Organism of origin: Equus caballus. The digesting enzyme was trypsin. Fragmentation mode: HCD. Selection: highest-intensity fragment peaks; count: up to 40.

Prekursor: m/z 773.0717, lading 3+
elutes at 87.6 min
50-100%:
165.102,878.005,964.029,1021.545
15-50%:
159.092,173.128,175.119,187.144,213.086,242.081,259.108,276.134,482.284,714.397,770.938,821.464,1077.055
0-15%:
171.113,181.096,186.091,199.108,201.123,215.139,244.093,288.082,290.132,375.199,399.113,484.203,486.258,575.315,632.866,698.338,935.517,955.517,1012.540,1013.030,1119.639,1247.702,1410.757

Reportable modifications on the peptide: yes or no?
No modification to report.

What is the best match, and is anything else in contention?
{"FQDGDLTLYQSNAILRHLGR": "very strong, 99%"}

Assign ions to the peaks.
175.119 → y(1) +R
482.284 → y(4) +HLG
632.866 → y(11)^2
714.397 → y(12)^2 +Y
770.938 → y(13)^2 +L
821.464 → y(14)^2 +T
878.005 → y(15)^2 +L
935.517 → y(16)^2 +D
964.029 → y(17)^2 +G
1021.545 → y(18)^2 +D
276.134 → b(2) +FQ
1119.639 → y(10)-17
1247.702 → y(11)-17
1410.757 → y(12)-17
955.517 → y(17)-17^2
1012.540 → y(18)-18^2
1013.030 → y(18)-17^2
1077.055 → y(19)-17^2
259.108 → b(2)-17
171.113 → internal LG
187.144 → internal LT-28
215.139 → internal LT
244.093 → internal QD
288.082 → internal DGD

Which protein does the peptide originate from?
Glutathione S-transferase (LOC100053249, F6VSN2), residues 66 to 85.

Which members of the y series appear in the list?
y1, y4, y11, y12, y13, y14, y15, y16, y17 and y18.

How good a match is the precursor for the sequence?
The expected m/z is 773.0731, making the error -1.8 ppm.

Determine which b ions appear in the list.
b2.